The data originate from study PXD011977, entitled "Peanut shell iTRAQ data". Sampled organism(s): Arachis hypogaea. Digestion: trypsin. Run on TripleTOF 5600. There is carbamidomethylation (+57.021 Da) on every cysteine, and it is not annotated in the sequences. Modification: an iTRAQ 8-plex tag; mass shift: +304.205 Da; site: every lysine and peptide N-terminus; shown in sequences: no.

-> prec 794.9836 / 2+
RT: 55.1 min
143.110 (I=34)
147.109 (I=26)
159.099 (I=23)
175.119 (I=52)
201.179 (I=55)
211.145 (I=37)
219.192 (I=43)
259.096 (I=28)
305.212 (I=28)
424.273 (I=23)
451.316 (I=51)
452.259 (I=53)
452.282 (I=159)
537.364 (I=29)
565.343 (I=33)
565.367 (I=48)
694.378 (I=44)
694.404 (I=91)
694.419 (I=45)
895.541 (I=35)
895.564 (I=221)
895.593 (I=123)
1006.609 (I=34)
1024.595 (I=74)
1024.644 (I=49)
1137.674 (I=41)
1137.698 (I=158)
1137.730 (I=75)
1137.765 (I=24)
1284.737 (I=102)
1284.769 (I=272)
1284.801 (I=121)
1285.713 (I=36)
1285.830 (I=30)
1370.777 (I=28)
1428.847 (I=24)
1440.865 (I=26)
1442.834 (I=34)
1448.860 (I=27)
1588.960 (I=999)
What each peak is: 175.119 [y1 +R]; 895.564 [y8]; 1024.595 [y9 +E]; 1137.698 [y10 +L]; 452.282 [b1 +F]; 565.367 [b2 +L]; 694.404 [b3 +E]; 1006.609 [y9-H2O]; 1284.737 [b9-NH3]; 537.364 [a2]; 305.212 [tag ion]
Peptide call: FLEPLVINALR (0.45); or FLEPLVLNALR (0.45)
I/L variants: identical fragment masses.